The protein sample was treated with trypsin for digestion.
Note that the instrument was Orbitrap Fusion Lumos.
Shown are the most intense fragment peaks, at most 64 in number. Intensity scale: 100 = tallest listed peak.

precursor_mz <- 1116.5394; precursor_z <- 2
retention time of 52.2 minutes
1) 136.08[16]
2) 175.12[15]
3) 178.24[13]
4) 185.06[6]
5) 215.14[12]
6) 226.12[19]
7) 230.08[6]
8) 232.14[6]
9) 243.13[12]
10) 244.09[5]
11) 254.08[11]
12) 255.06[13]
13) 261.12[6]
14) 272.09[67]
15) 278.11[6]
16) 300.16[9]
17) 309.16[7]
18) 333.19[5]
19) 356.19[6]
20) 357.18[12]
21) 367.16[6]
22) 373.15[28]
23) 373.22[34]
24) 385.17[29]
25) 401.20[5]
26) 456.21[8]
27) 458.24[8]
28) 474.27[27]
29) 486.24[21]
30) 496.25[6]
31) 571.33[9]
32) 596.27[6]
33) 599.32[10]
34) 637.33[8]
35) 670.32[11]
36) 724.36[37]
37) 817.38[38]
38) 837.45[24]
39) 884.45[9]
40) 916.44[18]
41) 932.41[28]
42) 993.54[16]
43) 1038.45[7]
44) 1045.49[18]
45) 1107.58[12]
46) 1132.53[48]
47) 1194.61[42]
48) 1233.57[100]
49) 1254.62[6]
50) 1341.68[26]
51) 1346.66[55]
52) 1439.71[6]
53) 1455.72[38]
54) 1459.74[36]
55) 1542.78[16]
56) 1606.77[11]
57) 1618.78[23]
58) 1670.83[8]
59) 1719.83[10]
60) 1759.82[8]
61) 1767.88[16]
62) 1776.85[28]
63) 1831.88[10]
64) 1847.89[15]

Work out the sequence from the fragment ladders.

The precursor m/z of 1116.5394 at charge 2+ translates to a neutral mass of 2231.064 Da.

y ions read from the C-terminal end; the starting point is water plus a proton (19.018):
y1 175.12: +156.10 = R
y2 232.14: +57.02 = G
y3 333.19: +101.05 = T
y4 496.25: +163.06 = Y
y6 670.32: +174.07 = tentatively S + S
y7 817.38: +147.06 = F
y8 932.41: +115.03 = D
y9 1045.49: +113.08 = L/I
y10 1132.53: +87.04 = S
y11 1233.57: +101.04 = T
y12 1346.66: +113.09 = L/I
y13 1459.74: +113.08 = L/I
y14 1606.77: +147.03 = M(+15.99)
y16 1831.88: +225.11 = a gap that could be P + Q
Taking the last y ion from MH+ leaves 400.19 = residues left unassigned

Take a proton (1.007) as the start and read the b series from the N-terminus:
b2 243.13: +242.12 = a gap that could be E + L/I, or K + N
b3 300.16: +57.03 = G
b4 401.20: +101.04 = T

The steps fix [gap 242.12]GT[gap 225.11]M(ox)LLTSLDF[gap 174.07]YTGR, where a mass stands for residues that they leave open. Read L as L or I.

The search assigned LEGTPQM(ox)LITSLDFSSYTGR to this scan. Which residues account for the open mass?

LE accounts for the 242.12 gap (calc. 242.127).
PQ accounts for the 225.11 gap (calc. 225.111).
SS accounts for the 174.07 gap (calc. 174.064).
The whole peptide comes to 2231.078 Da, against 2231.064 measured.

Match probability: 90%
Ion assignments: 175.12 (y1), 232.14 (y2), 333.19 (y3), 496.25 (y4), 670.32 (y6), 817.38 (y7), 932.41 (y8), 1045.49 (y9), 1132.53 (y10), 1233.57 (y11), 1346.66 (y12), 1459.74 (y13), 1606.77 (y14), 1831.88 (y16), 916.44 (y16^2), 243.13 (b2), 300.16 (b3), 401.20 (b4), 1542.78 (y14-CH4SO), 1670.83 (y15-CH4SO), 1767.88 (y16-CH4SO), 884.45 (y16-CH4SO^2), 215.14 (a2), 373.15 (int PQM(ox)), 385.17 (int EGTP), 486.24 (int PQM(ox)L), 599.32 (int PQM(ox)LI), 136.08 (Y immonium)